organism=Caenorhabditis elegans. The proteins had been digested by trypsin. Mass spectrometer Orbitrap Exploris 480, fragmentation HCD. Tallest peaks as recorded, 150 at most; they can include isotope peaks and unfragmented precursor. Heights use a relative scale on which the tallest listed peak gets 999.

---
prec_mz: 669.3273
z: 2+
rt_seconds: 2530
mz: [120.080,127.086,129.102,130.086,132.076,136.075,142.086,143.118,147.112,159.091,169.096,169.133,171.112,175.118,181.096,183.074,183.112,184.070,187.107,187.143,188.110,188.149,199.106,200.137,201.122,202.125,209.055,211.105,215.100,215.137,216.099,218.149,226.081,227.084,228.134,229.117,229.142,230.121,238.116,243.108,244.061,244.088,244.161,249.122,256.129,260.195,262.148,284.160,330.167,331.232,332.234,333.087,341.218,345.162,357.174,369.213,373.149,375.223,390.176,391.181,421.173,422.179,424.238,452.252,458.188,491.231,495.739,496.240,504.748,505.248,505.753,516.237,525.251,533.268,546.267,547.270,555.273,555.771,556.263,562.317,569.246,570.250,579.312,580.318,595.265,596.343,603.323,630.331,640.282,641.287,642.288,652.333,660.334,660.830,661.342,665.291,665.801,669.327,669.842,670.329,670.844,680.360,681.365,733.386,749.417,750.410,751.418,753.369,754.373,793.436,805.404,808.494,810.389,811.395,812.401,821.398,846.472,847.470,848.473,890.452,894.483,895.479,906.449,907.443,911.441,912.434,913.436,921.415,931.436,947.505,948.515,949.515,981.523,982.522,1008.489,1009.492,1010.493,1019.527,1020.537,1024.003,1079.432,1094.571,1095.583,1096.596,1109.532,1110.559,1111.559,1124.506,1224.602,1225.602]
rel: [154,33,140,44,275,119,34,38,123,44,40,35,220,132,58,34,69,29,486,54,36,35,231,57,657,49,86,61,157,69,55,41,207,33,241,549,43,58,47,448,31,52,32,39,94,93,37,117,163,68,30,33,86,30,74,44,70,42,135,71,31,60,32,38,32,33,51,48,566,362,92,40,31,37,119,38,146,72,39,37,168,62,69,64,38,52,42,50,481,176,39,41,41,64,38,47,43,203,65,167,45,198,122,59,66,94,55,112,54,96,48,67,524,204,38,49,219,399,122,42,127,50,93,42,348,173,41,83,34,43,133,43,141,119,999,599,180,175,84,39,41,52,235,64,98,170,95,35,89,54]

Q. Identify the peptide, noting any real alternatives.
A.
1. DLTPTGIAFC[Carbamidomethyl]SR (very strong, 99%)

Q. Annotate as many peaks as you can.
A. 120.080: immonium F, 143.118: int(GI-CO), 171.112: int(GI), 175.118: y1, 181.096: int(TP-H2O), 187.143: int(LT-CO), 199.106: int(TP), 201.122: a2, 202.125: a2 13C, 211.105: b2-H2O, 215.137: int(LT), 229.117: b2, 230.121: b2 13C, 238.116: int(PTG-H2O), 256.129: int(PTG), 262.148: y2, 330.167: b3, 357.174: int(TPTG), 369.213: int(PTGI), 422.179: y3, 495.739: y9-H2O^2, 496.240: y9-H2O^2 13C, 504.748: y9^2, 505.248: y9^2 13C, 505.753: y9^2 13C2, 546.267: y10-H2O^2, 555.273: y10^2, 555.771: y10^2 13C, 569.246: y4, 570.250: y4 13C, 640.282: y5, 641.287: y5 13C, 642.288: y5 13C2, 669.327: parent^2, 680.360: b7-H2O, 681.365: b7-H2O 13C, 753.369: y6, 754.373: y6 13C, 810.389: y7, 811.395: y7 13C, 812.401: y7 13C2, 911.441: y8, 1008.489: y9, 1009.492: y9 13C, 1010.493: y9 13C2, 1109.532: y10

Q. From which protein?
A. Translation initiation factor eIF2B subunit epsilon (eif-2bepsilon, Q18994), residues 207 to 218.

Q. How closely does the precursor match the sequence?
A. The expected m/z is 669.3295, making the error -3.4 ppm.

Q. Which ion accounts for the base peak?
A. It is y9 at m/z 1008.489: the last 9 residues (PTGIAFCSR), charge 1+.

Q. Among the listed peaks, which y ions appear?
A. y1, y2, y3, y4, y5, y6, y7, y8, y9 and y10.